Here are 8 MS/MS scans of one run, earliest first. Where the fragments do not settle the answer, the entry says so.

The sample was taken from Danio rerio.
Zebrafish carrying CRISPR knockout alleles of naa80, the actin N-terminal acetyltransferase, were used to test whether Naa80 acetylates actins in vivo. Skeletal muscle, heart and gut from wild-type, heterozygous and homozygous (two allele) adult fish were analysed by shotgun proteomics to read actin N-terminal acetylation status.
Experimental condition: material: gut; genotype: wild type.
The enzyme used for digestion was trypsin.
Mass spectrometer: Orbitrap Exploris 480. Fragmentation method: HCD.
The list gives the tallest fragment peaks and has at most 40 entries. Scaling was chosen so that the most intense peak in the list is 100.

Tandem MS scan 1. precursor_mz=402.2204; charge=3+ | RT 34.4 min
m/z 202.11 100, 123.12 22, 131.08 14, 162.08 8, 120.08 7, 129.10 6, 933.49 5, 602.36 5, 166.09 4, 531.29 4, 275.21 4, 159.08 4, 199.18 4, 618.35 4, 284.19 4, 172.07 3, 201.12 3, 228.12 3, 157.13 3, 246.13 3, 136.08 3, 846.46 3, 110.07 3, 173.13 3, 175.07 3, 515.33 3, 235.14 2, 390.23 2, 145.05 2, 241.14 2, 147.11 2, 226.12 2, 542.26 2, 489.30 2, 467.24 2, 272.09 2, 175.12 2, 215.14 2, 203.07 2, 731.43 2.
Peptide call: SAISDIEVDKK
ID confidence: 99%
Modified residues: none
Theoretical neutral mass: 1203.6347 Da
Explained intensity: 19%
Backbone bonds with an ion: 9 of 10
Assignments:
- 129.10: y1-H2O
- 131.08: a2
- 147.11: y1
- 159.08: b2
- 275.21: y2
- 390.23: y3
- 467.24: y8^2
- 489.30: y4
- 618.35: y5
- 731.43: y6
- 846.46: y7
- 933.49: y8

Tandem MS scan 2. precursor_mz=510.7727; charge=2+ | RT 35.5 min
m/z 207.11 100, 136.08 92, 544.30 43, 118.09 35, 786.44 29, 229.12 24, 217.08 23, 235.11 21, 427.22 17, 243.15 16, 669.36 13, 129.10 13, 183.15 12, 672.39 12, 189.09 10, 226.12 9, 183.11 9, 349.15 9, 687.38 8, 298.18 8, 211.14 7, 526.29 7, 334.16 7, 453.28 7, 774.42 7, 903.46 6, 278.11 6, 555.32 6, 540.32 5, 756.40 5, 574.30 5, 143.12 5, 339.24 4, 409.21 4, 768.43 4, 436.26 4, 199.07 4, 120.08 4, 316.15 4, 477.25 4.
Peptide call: AYNKPISEV
ID confidence: 99%
Modified residues: none
Theoretical neutral mass: 1019.5288 Da
Explained intensity: 88%
Backbone bonds with an ion: 7 of 8
Assignments:
- 118.09: y1
- 136.08: immonium Y
- 183.15: internal PI-CO
- 189.09: internal SE-CO
- 199.07: internal SE-H2O
- 207.11: a2
- 211.14: internal PI
- 217.08: internal SE
- 229.12: y2-H2O
- 235.11: b2
- 243.15: internal NK
- 278.11: internal YN
- 298.18: internal PIS
- 316.15: y3-H2O
- 334.16: y3
- 339.24: internal KPI
- 349.15: b3
- 427.22: internal PISE
- 453.28: internal NKPI
- 477.25: b4
- 526.29: y5-H2O
- 544.30: y5
- 574.30: b5
- 672.39: y6
- 687.38: b6
- 756.40: b7-H2O
- 768.43: y7-H2O
- 774.42: b7
- 786.44: y7
- 903.46: b8

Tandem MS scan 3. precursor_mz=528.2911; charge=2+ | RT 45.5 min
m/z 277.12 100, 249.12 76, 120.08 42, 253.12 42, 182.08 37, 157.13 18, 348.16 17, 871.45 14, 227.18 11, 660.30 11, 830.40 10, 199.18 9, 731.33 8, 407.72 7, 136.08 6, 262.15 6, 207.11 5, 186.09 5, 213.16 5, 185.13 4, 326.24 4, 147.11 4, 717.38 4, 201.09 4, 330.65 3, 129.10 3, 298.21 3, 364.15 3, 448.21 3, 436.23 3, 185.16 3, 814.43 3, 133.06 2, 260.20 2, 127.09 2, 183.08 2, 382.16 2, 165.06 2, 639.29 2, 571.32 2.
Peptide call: ALGPDNEVLK
ID confidence: 80%
Also possible: something unlisted 20%
Assignments:
- 129.10: y1-H2O
- 147.11: y1
- 157.13: a2
- 185.13: b2
- 260.20: y2
- 407.72: y7^2
- 436.23: y8^2
- 717.38: y6
- 814.43: y7
- 871.45: y8

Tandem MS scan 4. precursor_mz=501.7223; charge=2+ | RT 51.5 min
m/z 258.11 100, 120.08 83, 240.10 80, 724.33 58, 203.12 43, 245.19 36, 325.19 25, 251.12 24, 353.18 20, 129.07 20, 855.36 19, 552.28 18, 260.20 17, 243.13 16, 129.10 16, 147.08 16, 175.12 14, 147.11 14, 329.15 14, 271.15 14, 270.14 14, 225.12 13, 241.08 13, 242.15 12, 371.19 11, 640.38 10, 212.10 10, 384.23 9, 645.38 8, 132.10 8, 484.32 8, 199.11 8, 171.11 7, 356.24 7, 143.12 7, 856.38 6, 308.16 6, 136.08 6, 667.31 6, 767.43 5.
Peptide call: FMGDYVDR
ID confidence: 95%
Modified residues: none
Theoretical neutral mass: 1001.4277 Da
Explained intensity: 25%
Backbone bonds with an ion: 4 of 7
Assignments:
- 120.08: immonium F
- 136.08: immonium Y
- 175.12: y1
- 251.12: a2
- 552.28: y4
- 667.31: y5
- 724.33: y6

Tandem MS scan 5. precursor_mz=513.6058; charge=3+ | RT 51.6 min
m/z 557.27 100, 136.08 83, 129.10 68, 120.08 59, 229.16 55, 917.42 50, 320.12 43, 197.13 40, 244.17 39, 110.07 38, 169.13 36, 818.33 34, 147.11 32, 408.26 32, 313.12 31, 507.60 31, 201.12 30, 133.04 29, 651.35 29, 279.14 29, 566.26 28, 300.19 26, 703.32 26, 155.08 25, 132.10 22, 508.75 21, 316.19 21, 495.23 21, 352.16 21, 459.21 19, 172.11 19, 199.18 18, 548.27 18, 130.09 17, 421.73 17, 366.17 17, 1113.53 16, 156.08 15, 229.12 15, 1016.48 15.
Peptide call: QALLPVVDHATC[Carbamidomethyl]SK
ID confidence: 99%
Modified residues: carbamidomethylation on C12
Theoretical neutral mass: 1537.7923 Da
Explained intensity: 55%
Backbone bonds with an ion: 8 of 13
Assignments:
- 110.07: immonium H
- 129.10: y1-H2O
- 130.09: y1-NH3
- 133.04: immonium C(cam)
- 147.11: y1
- 169.13: internal PV-CO
- 172.11: a2
- 197.13: internal PV
- 352.16: y6^2
- 408.26: b4-H2O
- 459.21: y8^2
- 495.23: y4
- 507.60: parent-H2O^3
- 508.75: y9^2
- 548.27: y10-H2O^2
- 557.27: y10^2
- 566.26: y5
- 703.32: y6
- 818.33: y7
- 917.42: y8
- 1016.48: y9
- 1113.53: y10

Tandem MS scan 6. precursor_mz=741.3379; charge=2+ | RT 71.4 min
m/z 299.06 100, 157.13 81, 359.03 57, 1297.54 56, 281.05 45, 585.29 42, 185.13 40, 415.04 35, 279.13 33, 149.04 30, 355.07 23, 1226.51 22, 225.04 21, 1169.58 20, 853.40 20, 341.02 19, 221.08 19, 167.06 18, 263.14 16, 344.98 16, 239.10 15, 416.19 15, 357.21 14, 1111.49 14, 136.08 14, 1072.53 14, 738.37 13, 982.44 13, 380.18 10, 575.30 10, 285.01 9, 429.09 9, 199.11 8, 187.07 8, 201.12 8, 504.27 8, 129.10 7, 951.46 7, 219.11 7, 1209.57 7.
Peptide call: AIADEEDYADELK
ID confidence: 99%
Modified residues: none
Theoretical neutral mass: 1480.6569 Da
Explained intensity: 32%
Backbone bonds with an ion: 8 of 12
Assignments:
- 129.10: y1-H2O
- 136.08: immonium Y
- 157.13: a2
- 185.13: b2
- 504.27: y4
- 575.30: y5
- 738.37: y6
- 853.40: y7
- 982.44: y8
- 1111.49: y9
- 1226.51: y10
- 1297.54: y11

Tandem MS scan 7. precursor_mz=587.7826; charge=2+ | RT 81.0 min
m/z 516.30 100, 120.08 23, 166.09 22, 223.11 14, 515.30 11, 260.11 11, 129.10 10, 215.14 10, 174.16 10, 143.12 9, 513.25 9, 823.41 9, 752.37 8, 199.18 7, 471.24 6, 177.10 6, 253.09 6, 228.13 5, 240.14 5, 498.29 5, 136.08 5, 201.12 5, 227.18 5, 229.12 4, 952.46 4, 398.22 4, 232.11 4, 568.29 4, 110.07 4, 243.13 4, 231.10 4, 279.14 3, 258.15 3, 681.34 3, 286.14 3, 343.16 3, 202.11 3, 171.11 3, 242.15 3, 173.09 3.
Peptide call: FLHDPAAAEGF
ID confidence: 99%
Modified residues: none
Theoretical neutral mass: 1173.5455 Da
Explained intensity: 30%
Backbone bonds with an ion: 7 of 10
Assignments:
- 110.07: immonium H
- 120.08: immonium F
- 166.09: y1
- 223.11: y2
- 240.14: internal PAA
- 398.22: b3
- 513.25: b4
- 681.34: b6
- 752.37: b7
- 823.41: b8
- 952.46: b9

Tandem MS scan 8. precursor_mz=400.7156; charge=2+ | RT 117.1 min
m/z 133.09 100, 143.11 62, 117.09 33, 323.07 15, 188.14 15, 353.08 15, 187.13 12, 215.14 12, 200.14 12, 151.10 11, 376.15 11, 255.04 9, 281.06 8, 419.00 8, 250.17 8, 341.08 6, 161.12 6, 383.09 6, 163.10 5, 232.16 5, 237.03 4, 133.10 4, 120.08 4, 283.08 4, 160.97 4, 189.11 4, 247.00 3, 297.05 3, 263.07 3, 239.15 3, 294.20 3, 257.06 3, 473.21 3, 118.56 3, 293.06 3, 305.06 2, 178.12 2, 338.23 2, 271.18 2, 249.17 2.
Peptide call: M[Oxidation]DIPLPV
ID confidence: 55%
Also possible: something unlisted 45%
Assignments:
- 215.14: y2
- 263.07: b2
- 376.15: b3
- 473.21: b4